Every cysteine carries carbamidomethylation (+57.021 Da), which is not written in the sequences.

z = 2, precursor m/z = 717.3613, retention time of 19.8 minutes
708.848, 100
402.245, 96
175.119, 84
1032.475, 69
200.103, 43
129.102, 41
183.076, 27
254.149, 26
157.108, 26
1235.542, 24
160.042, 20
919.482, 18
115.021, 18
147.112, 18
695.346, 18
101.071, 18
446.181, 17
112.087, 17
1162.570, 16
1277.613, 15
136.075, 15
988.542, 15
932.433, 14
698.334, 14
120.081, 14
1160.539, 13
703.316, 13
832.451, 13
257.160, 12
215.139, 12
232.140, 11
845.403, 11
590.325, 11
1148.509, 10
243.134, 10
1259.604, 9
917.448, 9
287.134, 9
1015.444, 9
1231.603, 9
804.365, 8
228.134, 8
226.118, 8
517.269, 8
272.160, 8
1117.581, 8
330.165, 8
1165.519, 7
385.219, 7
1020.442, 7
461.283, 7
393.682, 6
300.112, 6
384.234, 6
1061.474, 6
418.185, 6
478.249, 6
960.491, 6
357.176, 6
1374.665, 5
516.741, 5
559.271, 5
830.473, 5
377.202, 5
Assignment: RCEGTVTLDQVR [firm]
Mass error: -0.8 ppm
Intensity explained: 57%
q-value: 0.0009
Protein's organism: Bos taurus
Precursor neutral mass: 1432.708 Da
Order taken from the database: G4-T5
Fragment matches: 101.071 = immonium Q, 112.087 = immonium R-NH3, 157.108 = y1-H2O, 175.119 = y1, 215.139 = int. TL, 228.134 = int. QV, 257.160 = y2-NH3, 300.112 = b2-NH3, 330.165 = int. TLD, 357.176 = int. LDQ, 384.234 = y3-H2O, 385.219 = y3-NH3, 393.682 = b7-H2O++, 402.245 = y3, 418.185 = a3, 446.181 = b3, 516.741 = b9++, 517.269 = y4, 703.316 = b6, 708.848 = parent-NH3++, 804.365 = b7, 830.473 = y7, 917.448 = b8, 988.542 = y9, 1015.444 = b9-NH3, 1032.475 = b9, 1117.581 = y10, 1160.539 = b10, 1231.603 = a11, 1259.604 = b11, 1277.613 = y11

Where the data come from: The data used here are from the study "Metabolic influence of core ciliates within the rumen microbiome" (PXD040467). Sample species: Bos taurus. The protease here was trypsin. Instrument used: Q Exactive HF.